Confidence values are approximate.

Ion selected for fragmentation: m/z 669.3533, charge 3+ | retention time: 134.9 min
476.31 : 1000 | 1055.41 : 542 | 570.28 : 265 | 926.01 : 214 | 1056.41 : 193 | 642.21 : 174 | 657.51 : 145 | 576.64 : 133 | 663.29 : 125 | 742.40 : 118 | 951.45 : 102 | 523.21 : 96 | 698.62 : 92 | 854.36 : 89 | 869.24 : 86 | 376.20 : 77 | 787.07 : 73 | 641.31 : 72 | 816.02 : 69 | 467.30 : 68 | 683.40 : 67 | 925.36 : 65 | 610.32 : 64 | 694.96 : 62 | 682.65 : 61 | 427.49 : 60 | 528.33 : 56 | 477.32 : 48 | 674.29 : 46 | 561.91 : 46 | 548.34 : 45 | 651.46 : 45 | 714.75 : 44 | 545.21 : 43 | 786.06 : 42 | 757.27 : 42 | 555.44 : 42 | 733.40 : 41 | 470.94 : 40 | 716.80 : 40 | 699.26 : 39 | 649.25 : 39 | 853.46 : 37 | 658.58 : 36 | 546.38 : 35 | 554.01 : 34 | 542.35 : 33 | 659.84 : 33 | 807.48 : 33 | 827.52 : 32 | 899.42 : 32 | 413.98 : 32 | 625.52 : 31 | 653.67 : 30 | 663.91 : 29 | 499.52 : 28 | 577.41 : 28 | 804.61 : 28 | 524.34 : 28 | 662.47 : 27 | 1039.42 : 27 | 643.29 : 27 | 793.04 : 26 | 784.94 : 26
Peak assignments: [(376.20, "y1 +K[TMT6plex]"), (523.21, "y2 +F"), (610.32, "y3 +S"), (757.27, "y4 +F"), (854.36, "y5 +P"), (951.45, "y6 +P"), (476.31, "y6(2+)"), (642.21, "b3 +[TMT6plex]-EPW"), (853.46, "b5 +PN"), (1055.41, "b7 +SD"), (576.64, "b8(2+) +P"), (698.62, "b10(2+) +PF"), (742.40, "b11(2+) +S"), (663.29, "parent-18(3+)"), (524.34, "y2 isotope"), (643.29, "b3 isotope"), (1056.41, "b7 isotope")]
What it could be:
#1 [TMT6plex]-EPWPNSDPPFSFK[TMT6plex] | 99%
Calculated monoisotopic mass: 2005.0351 Da
Cleavages seen: 8 of 12
Protein: Integrin beta-4 (ITGB4, P16144)
Taxon: Homo sapiens
Neutral mass: 2005.038 Da

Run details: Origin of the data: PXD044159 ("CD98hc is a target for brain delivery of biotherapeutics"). Material from Homo sapiens was analysed. Proteins were subjected to digestion with trypsin. The fragmentation method was CID, and the measurements were made on Orbitrap Fusion. Low-resolution MS/MS; allow 0.5 m/z on fragment masses.